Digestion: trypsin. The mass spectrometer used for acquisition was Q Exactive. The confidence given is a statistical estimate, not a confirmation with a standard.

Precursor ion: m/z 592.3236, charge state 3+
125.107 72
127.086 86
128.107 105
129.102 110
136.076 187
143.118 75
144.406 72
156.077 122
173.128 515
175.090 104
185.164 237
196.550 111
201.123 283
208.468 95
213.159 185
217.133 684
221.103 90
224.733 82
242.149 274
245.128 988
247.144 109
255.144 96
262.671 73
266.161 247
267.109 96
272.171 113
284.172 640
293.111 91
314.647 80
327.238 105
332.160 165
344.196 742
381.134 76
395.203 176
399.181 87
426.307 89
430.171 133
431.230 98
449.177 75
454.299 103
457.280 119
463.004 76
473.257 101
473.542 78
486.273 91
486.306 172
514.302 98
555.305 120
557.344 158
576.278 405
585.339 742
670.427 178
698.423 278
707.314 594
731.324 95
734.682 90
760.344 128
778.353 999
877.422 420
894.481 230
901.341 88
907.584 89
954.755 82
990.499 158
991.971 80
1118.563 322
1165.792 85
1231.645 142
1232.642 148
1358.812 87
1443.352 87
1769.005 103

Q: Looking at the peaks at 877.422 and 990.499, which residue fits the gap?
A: Gap 113.077: leucine or isoleucine (L/I), residue mass 113.084.

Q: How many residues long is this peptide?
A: Length: 16 residues.

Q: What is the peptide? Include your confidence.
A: LSPFVLGALVAMYEHK (very high)

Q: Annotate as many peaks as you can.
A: 284.172 y2, 576.278 y4, 707.314 y5, 778.353 y6, 877.422 y7, 990.499 y8, 1118.563 y10, 1231.645 y11, 201.123 b2, 129.102 y1-H2O, 266.161 y2-H2O, 395.203 y3-H2O, 760.344 y6-H2O, 173.128 a2, 242.149 internal LGA, 332.160 internal SPF, 344.196 internal PFV, 430.171 internal YEH, 431.230 internal SPFV, 457.280 internal PFVL, 514.302 internal PFVLG, 585.339 internal PFVLGA, 136.076 Imm-Y, 1232.642 y11 iso1

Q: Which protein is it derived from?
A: Glucose-6-phosphate isomerase (GPI, A0A671TJT3), residues 494 to 509.

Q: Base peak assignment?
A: Peak m/z 778.353 -> y6: the last 6 residues (AMYEHK), charge 1+.